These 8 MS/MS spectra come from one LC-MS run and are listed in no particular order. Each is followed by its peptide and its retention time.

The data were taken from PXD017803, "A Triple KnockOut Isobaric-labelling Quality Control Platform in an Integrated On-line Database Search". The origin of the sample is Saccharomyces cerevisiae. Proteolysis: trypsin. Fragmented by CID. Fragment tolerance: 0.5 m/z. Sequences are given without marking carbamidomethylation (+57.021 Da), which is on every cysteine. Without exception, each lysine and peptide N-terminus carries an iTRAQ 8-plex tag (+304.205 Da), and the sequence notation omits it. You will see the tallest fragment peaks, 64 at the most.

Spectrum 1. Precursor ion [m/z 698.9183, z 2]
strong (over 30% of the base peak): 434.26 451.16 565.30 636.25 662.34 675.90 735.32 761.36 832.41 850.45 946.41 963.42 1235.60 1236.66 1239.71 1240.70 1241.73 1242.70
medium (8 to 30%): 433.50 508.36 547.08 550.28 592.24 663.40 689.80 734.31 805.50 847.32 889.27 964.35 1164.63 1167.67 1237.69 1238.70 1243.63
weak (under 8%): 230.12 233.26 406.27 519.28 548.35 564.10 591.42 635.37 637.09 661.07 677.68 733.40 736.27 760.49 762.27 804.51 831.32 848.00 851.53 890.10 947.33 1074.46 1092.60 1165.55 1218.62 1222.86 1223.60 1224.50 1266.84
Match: EIDVAGGK (0.99)
Marked peaks:
mz,ion
451.16,y1
508.36,y2
565.30,y3
636.25,y4
735.32,y5
850.45,y6
963.42,y7
434.26,b1
547.08,b2
662.34,b3
761.36,b4
832.41,b5
889.27,b6
946.41,b7
548.35,y3-NH3
406.27,a1
519.28,a2
733.40,a4
689.80,parent-H2O²⁺
637.09,y4 iso1
663.40,b3 iso1
736.27,y5 iso1
762.27,b4 iso1
851.53,y6 iso1
890.10,b6 iso1
947.33,b7 iso1
964.35,y7 iso1
tR = 9.7 min

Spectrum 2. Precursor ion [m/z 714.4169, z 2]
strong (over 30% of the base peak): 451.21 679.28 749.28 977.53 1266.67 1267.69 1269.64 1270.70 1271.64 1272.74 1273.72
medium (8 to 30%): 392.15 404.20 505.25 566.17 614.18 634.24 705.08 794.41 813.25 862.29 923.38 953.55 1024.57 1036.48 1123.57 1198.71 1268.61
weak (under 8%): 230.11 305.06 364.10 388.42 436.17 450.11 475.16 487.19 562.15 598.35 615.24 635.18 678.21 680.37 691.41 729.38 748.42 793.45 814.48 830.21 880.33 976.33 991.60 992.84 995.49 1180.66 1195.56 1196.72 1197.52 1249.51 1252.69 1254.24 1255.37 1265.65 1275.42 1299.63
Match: SLEDLDK (0.85) or SIEDIDK (0.15)
These differ only by I and L, which have the same mass.
Marked peaks, assuming the first:
mz,ion
451.21,y1
566.17,y2
679.28,y3
794.41,y4
923.38,y5
1036.48,y6
392.15,b1
505.25,b2
634.24,b3
749.28,b4
862.29,b5
977.53,b6
487.19,b2-H2O
364.10,a1
705.08,parent-H2O²⁺
635.18,b3 iso1
680.37,y3 iso1
tR = 14.1 min

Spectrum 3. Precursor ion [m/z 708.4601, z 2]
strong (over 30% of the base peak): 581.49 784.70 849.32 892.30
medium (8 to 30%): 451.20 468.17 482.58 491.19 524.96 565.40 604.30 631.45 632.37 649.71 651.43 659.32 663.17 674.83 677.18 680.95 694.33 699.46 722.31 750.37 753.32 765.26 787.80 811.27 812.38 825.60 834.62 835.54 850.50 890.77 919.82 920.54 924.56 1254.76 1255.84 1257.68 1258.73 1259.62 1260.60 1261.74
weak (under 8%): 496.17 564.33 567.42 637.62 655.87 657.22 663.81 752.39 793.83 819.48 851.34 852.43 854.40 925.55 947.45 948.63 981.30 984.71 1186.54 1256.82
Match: YLLASLK (0.99)
Marked peaks:
mz,ion
451.20,y1
564.33,y2
651.43,y3
722.31,y4
835.54,y5
468.17,b1
581.49,b2
694.33,b3
765.26,b4
852.43,b5
947.45,b6-H2O
699.46,parent-H2O²⁺
tR = 32.1 min

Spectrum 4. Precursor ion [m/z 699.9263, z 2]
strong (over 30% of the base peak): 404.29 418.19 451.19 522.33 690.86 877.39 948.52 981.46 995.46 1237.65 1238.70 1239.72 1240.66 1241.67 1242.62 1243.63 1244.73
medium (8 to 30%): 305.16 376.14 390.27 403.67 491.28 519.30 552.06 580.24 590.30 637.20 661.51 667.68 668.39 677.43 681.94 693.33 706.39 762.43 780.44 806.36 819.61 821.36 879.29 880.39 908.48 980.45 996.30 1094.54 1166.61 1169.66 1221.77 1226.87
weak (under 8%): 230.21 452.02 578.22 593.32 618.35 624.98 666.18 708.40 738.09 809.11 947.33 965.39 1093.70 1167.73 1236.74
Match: VSSQLEK (0.99)
Marked peaks:
mz,ion
451.19,y1
580.24,y2
693.33,y3
821.36,y4
908.48,y5
995.46,y6
404.29,b1
491.28,b2
578.22,b3
706.39,b4
819.61,b5
948.52,b6
376.14,a1
690.86,parent-H2O²⁺
452.02,y1 iso1
996.30,y6 iso1
tR = 7.8 min

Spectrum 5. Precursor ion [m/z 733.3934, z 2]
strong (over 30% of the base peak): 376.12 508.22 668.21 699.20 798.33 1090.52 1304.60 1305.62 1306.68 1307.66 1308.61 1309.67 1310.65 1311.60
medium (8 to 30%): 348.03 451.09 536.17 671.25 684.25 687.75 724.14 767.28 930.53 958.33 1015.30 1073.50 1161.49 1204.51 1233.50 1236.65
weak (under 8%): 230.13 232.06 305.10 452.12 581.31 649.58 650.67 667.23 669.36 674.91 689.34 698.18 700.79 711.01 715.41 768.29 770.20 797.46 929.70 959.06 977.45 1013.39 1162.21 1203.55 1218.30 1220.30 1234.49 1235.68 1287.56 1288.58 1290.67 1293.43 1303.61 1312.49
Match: ACYVCGK (0.99)
Marked peaks:
mz,ion
451.09,y1
668.21,y3
767.28,y4
930.53,y5
1090.52,y6
376.12,b1
536.17,b2
699.20,b3
798.33,b4
958.33,b5
1015.30,b6
348.03,a1
671.25,a3
508.22,y2 or a2
724.14,parent-H2O²⁺
452.12,y1 iso1
669.36,y3 iso1
768.29,y4 iso1
tR = 6.5 min

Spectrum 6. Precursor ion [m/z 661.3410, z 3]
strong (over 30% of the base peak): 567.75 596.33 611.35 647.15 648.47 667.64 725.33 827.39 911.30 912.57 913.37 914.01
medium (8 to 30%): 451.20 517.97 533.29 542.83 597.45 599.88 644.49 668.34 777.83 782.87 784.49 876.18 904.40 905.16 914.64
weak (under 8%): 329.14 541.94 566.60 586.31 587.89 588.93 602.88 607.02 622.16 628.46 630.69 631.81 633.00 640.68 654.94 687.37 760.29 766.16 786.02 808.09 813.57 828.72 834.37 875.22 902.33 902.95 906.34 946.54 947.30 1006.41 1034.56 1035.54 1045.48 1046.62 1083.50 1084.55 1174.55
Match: IDDCFSRPTTGVPGR (0.99)
Marked peaks:
mz,ion
329.14,y3
586.31,y6
687.37,y7
784.49,y8
1174.55,y11
587.89,y11²⁺
667.64,y12²⁺
725.33,y13²⁺
782.87,y14²⁺
533.29,b2
599.88,b7²⁺
777.83,b11²⁺
827.39,b12²⁺
876.18,b13²⁺
904.40,b14²⁺
648.47,b3 or b8²⁺
tR = 10.8 min

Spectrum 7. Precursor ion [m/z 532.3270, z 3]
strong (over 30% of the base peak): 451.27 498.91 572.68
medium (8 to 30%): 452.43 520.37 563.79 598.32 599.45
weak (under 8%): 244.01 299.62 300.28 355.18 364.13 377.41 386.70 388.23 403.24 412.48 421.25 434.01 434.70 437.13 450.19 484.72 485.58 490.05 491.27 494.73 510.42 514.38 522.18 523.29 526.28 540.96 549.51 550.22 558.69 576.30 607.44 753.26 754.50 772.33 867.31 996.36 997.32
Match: TGLPVTDGVK (0.99)
Marked peaks:
mz,ion
451.27,y1
550.22,y2
576.30,b3
772.33,b5
437.13,b6²⁺
523.29,b8²⁺
572.68,b9²⁺
563.79,b9-H2O²⁺
526.28,parent-H2O³⁺
452.43,y1 iso1
tR = 16.5 min

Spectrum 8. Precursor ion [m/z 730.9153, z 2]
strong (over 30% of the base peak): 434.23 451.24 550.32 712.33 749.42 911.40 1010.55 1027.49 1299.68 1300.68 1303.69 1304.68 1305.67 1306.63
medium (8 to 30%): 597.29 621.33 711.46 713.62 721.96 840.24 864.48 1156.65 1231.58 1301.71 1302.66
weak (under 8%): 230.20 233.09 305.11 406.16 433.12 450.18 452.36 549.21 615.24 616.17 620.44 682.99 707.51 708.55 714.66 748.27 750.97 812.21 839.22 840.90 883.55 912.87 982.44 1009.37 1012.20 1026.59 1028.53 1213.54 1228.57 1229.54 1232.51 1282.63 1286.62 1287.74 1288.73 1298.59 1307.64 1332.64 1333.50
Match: EYDQAVK (0.99)
Marked peaks:
mz,ion
451.24,y1
550.32,y2
621.33,y3
749.42,y4
864.48,y5
1027.49,y6
434.23,b1
597.29,b2
712.33,b3
840.24,b4
911.40,b5
1010.55,b6
406.16,a1
982.44,a6
721.96,parent-H2O²⁺
452.36,y1 iso1
1028.53,y6 iso1
tR = 6.0 min